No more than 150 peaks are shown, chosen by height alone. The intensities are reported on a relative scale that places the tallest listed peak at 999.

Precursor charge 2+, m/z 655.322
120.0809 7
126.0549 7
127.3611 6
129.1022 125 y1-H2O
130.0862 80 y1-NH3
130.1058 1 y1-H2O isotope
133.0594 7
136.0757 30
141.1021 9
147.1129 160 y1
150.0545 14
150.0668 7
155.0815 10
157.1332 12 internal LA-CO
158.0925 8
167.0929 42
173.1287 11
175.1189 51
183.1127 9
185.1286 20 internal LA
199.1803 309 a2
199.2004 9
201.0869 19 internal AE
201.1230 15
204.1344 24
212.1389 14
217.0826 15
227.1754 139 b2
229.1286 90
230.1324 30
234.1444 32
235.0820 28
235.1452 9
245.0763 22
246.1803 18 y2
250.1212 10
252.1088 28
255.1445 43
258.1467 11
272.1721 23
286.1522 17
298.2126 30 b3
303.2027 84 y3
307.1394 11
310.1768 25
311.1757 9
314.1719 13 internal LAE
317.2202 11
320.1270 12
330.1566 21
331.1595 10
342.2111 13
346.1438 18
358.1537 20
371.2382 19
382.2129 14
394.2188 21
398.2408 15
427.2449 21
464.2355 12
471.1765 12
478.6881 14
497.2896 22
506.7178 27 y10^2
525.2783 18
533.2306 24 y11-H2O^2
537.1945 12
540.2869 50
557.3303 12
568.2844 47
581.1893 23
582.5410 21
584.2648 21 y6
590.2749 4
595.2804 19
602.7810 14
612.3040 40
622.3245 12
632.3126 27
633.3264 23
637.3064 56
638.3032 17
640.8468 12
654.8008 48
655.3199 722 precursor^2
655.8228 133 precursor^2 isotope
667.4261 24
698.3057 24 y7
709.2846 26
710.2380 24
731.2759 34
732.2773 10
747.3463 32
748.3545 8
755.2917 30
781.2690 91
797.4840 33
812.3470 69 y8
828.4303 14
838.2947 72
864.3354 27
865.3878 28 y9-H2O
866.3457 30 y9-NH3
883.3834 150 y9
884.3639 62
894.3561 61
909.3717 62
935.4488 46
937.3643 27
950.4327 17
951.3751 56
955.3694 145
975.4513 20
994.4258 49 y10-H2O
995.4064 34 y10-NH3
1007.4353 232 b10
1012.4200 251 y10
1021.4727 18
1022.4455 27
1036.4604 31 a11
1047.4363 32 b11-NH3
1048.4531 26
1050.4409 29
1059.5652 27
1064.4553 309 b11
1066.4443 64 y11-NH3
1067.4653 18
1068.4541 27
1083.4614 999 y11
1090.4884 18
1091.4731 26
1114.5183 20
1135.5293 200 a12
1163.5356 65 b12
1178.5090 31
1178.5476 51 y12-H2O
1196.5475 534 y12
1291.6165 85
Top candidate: ILAEANNSGDGVK + a sodium ion in place of a proton (+21.982 Da) (site open)
Confidence in the match: 0.90
Precursor neutral mass: 1308.629 Da

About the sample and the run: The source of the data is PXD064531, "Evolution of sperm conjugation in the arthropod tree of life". Sample details: organism: Cuerna striata; material: spermatostyles (pooled from several males); extract: SDS-PAGE gel slice, in-gel tryptic digest; fraction: gel slice 2. Digestion of the proteins employed trypsin. The data come from Orbitrap Fusion Lumos.